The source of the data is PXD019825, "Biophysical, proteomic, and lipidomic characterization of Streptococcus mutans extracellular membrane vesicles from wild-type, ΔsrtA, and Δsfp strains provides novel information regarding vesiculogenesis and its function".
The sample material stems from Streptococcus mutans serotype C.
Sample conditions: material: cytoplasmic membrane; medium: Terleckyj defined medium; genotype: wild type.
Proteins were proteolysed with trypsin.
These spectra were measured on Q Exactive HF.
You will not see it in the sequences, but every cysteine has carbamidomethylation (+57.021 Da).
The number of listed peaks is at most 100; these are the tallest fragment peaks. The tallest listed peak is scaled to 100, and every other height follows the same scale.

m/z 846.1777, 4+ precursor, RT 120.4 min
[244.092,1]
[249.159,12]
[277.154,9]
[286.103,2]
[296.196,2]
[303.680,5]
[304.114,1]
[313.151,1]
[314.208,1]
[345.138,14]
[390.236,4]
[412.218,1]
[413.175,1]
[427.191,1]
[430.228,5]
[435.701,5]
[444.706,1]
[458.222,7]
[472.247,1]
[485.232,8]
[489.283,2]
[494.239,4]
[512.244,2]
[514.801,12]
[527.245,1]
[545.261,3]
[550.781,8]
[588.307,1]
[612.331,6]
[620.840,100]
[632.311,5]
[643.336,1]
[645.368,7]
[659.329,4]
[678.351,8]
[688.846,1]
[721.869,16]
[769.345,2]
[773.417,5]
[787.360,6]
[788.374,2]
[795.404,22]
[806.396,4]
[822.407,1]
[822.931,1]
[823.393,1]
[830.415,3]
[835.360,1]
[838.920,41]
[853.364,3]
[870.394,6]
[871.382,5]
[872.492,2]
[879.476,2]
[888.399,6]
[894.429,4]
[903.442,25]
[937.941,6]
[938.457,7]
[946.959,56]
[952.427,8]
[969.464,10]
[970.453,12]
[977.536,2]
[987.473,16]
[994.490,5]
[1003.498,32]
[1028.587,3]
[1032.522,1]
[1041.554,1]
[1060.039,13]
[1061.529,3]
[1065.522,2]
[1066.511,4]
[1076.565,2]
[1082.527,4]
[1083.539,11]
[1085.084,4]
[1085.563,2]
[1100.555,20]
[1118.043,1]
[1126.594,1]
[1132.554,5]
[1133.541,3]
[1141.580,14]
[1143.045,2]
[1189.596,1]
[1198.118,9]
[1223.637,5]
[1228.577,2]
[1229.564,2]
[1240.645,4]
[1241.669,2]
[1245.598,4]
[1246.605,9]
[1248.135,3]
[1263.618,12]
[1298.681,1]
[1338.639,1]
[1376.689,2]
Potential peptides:
1. TENISNQTVIYILSESFSDPDRVQGVNLSR: high, 99%
PTMs: none | Theoretical neutral mass: 3380.6848 Da | Precursor mass error: -0.9 ppm | Bond coverage: 21 of 29 | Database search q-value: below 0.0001 | Observed mass: 3380.682 Da | Residues whose order the peaks leave open: T1-N3, N6-Q7, P20-D21, G25-V26, N27-R30
Annotated peaks: 489.283 (y4), 645.368 (y6), 773.417 (y7), 872.492 (y8), 1028.587 (y9), 514.801 (y9^2+), 620.840 (y11^2+), 678.351 (y12^2+), 721.869 (y13^2+), 795.404 (y14^2+), 838.920 (y15^2+), 903.442 (y16^2+), 946.959 (y17^2+), 1003.498 (y18^2+), 1060.039 (y19^2+), 1141.580 (y20^2+), 1198.118 (y21^2+), 345.138 (b3), 458.222 (b4), 545.261 (b5), 787.360 (b7), 888.399 (b8), 987.473 (b9), 1100.555 (b10), 1263.618 (b11), 1376.689 (b12), 472.247 (y4-NH3), 1126.594 (y10-NH3), 1223.637 (y11-NH3), 612.331 (y11-NH3^2+), 830.415 (y15-NH3^2+), 894.429 (y16-H2O^2+), 937.941 (y17-H2O^2+), 938.457 (y17-NH3^2+), 994.490 (y18-H2O^2+), 1132.554 (y20-H2O^2+), 1189.596 (y21-NH3^2+), 527.245 (b5-H2O), 769.345 (b7-H2O), 870.394 (b8-H2O), 871.382 (b8-NH3), 969.464 (b9-H2O), 970.453 (b9-NH3), 1083.539 (b10-NH3), 1245.598 (b11-H2O), 1246.605 (b11-NH3), 430.228 (a4), 244.092 (internal-EN), 249.159 (internal-IY-CO), 277.154 (internal-IY), 286.103 (internal-SES-H2O), 296.196 (internal-TVI-H2O), 304.114 (internal-SES), 314.208 (internal-TVI), 390.236 (internal-IYI)